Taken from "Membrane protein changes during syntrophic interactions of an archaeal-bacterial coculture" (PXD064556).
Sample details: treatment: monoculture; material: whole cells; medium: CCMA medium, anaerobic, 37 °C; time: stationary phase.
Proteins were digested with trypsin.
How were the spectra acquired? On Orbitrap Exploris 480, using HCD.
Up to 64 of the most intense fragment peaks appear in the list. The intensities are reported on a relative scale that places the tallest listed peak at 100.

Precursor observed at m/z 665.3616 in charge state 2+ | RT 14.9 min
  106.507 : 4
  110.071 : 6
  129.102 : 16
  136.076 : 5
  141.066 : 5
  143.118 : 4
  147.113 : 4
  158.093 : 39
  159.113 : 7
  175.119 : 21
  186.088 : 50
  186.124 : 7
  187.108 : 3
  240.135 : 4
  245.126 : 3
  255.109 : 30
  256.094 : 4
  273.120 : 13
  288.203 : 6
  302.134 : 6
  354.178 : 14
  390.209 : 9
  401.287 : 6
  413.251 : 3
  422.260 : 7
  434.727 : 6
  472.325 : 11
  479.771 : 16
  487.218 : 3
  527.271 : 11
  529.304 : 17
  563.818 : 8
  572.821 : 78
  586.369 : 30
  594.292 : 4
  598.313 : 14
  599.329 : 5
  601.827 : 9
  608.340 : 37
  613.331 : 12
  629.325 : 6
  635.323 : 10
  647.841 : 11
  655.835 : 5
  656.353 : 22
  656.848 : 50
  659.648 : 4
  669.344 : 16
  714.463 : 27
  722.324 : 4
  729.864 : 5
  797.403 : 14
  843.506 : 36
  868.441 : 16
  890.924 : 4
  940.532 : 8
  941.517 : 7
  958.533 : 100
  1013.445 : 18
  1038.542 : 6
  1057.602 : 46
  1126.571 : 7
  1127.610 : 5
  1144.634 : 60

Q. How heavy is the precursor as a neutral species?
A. 1328.709 Da, i.e. (m/z − 1.00728) × 2.

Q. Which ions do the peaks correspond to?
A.
958.53 y8
572.82 y10²⁺
1144.63 y10
186.09 b2
656.85 parent-NH3²⁺
1057.60 y9
158.09 a2
608.34 y11²⁺
843.51 y7
255.11 b3-H2O
586.37 y5
714.46 y6
656.35 parent-H2O²⁺
175.12 y1
529.30 y9²⁺
479.77 y8²⁺
354.18 b4-H2O
273.12 b3
472.33 y4
940.53 y8-H2O
563.82 y10-H2O²⁺
159.11 internal-SV-CO
422.26 y7²⁺
288.20 y2
401.29 y3
302.13 internal-SVD
599.33 y11-H2O²⁺
1127.61 y10-NH3
256.09 b3-NH3
487.22 b5
413.25 y7-H2O²⁺
245.13 a3
187.11 internal-SV

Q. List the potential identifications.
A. NASVDEKNALLR - near certain